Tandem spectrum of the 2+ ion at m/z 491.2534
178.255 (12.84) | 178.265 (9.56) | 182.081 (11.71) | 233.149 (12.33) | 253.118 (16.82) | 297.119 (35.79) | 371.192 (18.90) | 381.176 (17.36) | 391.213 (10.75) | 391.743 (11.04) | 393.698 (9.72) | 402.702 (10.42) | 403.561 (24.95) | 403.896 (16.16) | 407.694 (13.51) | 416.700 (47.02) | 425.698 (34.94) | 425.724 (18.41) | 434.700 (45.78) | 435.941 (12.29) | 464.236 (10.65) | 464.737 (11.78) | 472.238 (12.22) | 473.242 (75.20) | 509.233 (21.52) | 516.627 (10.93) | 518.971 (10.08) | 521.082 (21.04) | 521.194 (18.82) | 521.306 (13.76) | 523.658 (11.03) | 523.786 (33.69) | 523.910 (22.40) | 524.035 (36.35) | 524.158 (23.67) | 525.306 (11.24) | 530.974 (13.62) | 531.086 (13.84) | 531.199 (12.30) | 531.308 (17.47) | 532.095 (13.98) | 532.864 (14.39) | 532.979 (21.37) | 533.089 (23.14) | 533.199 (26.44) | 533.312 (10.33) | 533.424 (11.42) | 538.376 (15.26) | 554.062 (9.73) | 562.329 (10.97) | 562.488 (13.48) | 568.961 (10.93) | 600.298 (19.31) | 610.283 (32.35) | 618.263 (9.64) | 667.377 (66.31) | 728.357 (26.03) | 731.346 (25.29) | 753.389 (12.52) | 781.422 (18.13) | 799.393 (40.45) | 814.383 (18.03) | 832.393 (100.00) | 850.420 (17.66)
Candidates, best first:
1) EANPSHLTL | 99%
Mods: none; Calculated monoisotopic mass: 980.4927 Da; Matched intensity: 24%; Bonds covered: 3 of 8; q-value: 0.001; From protein: Palladin (PALLD, Q8WX93); Precursor neutral mass: 980.492 Da
Fragment ions:
178.255 (12.84) (n/a) | 178.265 (9.56) (n/a) | 182.081 (11.71) (n/a) | 233.149 (12.33) (y2+) | 253.118 (16.82) (n/a) | 297.119 (35.79) (b3-H2O+) | 371.192 (18.90) (n/a) | 381.176 (17.36) (n/a) | 391.213 (10.75) (y7++) | 391.743 (11.04) (n/a) | 393.698 (9.72) (n/a) | 402.702 (10.42) (n/a) | 403.561 (24.95) (n/a) | 403.896 (16.16) (n/a) | 407.694 (13.51) (n/a) | 416.700 (47.02) (b8-H2O++) | 425.698 (34.94) (n/a) | 425.724 (18.41) (n/a) | 434.700 (45.78) (n/a) | 435.941 (12.29) (n/a) | 464.236 (10.65) (n/a) | 464.737 (11.78) (n/a) | 472.238 (12.22) (n/a) | 473.242 (75.20) (n/a) | 509.233 (21.52) (n/a) | 516.627 (10.93) (n/a) | 518.971 (10.08) (n/a) | 521.082 (21.04) (n/a) | 521.194 (18.82) (n/a) | 521.306 (13.76) (n/a) | 523.658 (11.03) (n/a) | 523.786 (33.69) (n/a) | 523.910 (22.40) (n/a) | 524.035 (36.35) (n/a) | 524.158 (23.67) (n/a) | 525.306 (11.24) (n/a) | 530.974 (13.62) (n/a) | 531.086 (13.84) (n/a) | 531.199 (12.30) (n/a) | 531.308 (17.47) (n/a) | 532.095 (13.98) (n/a) | 532.864 (14.39) (n/a) | 532.979 (21.37) (n/a) | 533.089 (23.14) (n/a) | 533.199 (26.44) (n/a) | 533.312 (10.33) (n/a) | 533.424 (11.42) (n/a) | 538.376 (15.26) (n/a) | 554.062 (9.73) (n/a) | 562.329 (10.97) (n/a) | 562.488 (13.48) (n/a) | 568.961 (10.93) (n/a) | 600.298 (19.31) (n/a) | 610.283 (32.35) (n/a) | 618.263 (9.64) (b6-H2O+) | 667.377 (66.31) (y6+) | 728.357 (26.03) (n/a) | 731.346 (25.29) (b7-H2O+) | 753.389 (12.52) (n/a) | 781.422 (18.13) (y7+) | 799.393 (40.45) (n/a) | 814.383 (18.03) (n/a) | 832.393 (100.00) (b8-H2O+) | 850.420 (17.66) (n/a)
Probably co-isolated: VGDVTGAQAY, 2+, precursor 490.74. Ions: y1+ 182.081, y2+ 253.118, b4+ 371.192, y3+ 381.176, b5+ 472.238, y5+ 509.233, b7+ 600.298, y6+ 610.283, b8+ 728.357, b9+ 799.393

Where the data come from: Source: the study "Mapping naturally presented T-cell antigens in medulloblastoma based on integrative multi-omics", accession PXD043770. Sample: Homo sapiens. The sample: material: brain tumor tissue; clinical group: medulloblastoma; extract: HLA class I immunoprecipitation (W6/32). Undigested sample; no protease applied. The measurements used Orbitrap Fusion Lumos as the mass spectrometer and CID for fragmentation.